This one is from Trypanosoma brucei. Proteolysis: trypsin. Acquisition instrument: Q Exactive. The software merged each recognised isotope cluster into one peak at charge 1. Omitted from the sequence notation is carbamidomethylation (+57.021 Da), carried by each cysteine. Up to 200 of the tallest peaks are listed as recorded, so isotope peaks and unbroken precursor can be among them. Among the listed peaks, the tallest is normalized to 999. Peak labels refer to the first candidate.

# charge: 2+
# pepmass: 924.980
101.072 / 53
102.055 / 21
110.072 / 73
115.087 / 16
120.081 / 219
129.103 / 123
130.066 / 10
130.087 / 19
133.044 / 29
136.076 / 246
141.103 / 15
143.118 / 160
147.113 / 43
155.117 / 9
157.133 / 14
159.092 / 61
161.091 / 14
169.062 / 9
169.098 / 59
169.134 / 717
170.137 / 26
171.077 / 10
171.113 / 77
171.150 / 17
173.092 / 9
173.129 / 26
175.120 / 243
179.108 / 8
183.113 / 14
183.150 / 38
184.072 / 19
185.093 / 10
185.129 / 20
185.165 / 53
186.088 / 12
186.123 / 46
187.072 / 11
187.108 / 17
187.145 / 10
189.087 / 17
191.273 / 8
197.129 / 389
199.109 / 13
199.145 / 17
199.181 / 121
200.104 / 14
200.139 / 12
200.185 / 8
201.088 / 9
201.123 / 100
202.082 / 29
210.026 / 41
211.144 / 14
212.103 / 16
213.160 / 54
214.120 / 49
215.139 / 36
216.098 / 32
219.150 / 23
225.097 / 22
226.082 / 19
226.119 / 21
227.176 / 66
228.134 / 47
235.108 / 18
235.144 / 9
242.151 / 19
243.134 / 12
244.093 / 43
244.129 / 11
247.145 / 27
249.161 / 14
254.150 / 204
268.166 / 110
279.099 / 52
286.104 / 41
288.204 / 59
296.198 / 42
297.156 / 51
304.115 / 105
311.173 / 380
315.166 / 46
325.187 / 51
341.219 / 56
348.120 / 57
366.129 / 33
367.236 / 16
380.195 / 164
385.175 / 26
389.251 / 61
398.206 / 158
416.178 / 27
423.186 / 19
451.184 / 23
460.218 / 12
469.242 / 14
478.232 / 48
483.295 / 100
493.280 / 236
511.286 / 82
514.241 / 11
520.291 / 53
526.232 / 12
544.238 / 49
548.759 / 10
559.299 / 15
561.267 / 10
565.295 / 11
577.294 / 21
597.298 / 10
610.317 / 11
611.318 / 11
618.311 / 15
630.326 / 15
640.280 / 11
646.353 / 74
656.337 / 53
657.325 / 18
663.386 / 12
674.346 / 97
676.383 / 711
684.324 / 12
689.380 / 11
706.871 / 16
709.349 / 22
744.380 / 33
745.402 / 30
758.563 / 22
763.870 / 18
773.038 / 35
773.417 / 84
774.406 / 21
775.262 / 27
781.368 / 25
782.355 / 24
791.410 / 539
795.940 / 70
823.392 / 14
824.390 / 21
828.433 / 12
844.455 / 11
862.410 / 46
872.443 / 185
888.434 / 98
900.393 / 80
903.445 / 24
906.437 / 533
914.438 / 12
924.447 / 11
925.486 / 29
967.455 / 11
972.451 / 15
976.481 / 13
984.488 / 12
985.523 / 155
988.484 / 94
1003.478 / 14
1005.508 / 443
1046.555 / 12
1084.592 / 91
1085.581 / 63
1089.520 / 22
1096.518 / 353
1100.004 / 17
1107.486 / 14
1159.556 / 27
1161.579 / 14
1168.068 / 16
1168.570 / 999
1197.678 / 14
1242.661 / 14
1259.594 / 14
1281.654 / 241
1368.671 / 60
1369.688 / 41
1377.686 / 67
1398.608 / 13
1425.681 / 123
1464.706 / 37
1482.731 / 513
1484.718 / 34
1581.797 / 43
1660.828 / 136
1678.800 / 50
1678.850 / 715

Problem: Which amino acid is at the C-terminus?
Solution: The residue is arginine (R).

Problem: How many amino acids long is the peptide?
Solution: It has 18 residues.

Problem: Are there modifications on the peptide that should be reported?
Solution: No modification to report.

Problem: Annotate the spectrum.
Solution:
136.076: Y immonium
143.118: a(2)
169.134: internal VP-CO
170.137: internal VP-CO 13C
171.113: b(2)
173.129: internal SI-CO
175.120: y(1)
183.113: internal SI-H2O
184.072: internal GGS-H2O
187.145: internal TL-CO
197.129: internal VP
201.123: internal SI
202.082: internal GGS
214.120: internal VGG
215.139: internal TL
254.150: internal PVG
268.166: b(3)
288.204: y(2)
296.198: internal VPV
311.173: internal PVGG
315.166: internal GGSI
367.236: b(4)
389.251: y(3)
398.206: internal PVGGS
511.286: internal PVGGSI
520.291: y(4)
663.386: b(8)-H2O
676.383: y(6)
791.410: y(7)
844.455: b(9)
888.434: y(8)-H2O
906.437: y(8)
988.484: y(9)-NH3
1005.508: y(9)
1168.570: y(10)
1281.654: y(11)
1464.706: y(14)-H2O
1482.731: y(14)
1581.797: y(15)
1660.828: y(16)-H2O
1678.850: y(16)

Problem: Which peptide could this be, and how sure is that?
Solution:
  AVPVGGSIYVDDGVMTLR (0.99)

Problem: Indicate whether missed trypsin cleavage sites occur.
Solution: No, none.